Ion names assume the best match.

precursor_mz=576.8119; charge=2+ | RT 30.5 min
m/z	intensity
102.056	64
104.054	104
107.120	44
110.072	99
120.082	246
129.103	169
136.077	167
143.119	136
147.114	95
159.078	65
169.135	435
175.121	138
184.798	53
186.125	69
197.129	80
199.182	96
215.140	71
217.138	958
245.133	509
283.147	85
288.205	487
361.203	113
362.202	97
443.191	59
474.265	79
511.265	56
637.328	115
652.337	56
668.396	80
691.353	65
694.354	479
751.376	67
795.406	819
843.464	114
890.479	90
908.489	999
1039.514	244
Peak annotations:
- y1, 175.12
- y2, 288.21
- y4, 474.27
- y5, 637.33
- y6, 694.35
- y7, 795.41
- y8, 908.49
- y9, 1039.51
- b2, 245.13
- y8-H2O, 890.48
- y9-H2O^2, 511.27
- a2, 217.14
- int(TG), 159.08
- int(LT-H2O), 197.13
- int(LT), 215.14
- immonium M, 104.05
- immonium Y, 136.08
Top candidate: IMLTGYADLR, 0.99
Chemical formula: C51H85N13O15S
Monoisotopic mass: 1151.6009 Da
Precursor error: +7.3 ppm
Bond coverage: 8 of 9
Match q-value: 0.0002
Source protein: Histidine kinase (C3Y92_18390, A0A4P6HUE2)
Protein positions: 80-89
Observed mass: 1151.609 Da
Order not fixed by the main ion series: A7-D8

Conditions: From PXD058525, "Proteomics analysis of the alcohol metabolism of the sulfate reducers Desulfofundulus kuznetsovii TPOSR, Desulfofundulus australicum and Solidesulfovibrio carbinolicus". Experimental condition: material: cells; genotype: wild type; treatment: electron donor: methanol; dose: 20 mM; medium: sulfate basal medium with cobalt and vitamin B12; time: mid-exponential phase. The protease used was trypsin. Peptides were fragmented with HCD and the spectra were recorded on Orbitrap Exploris 480.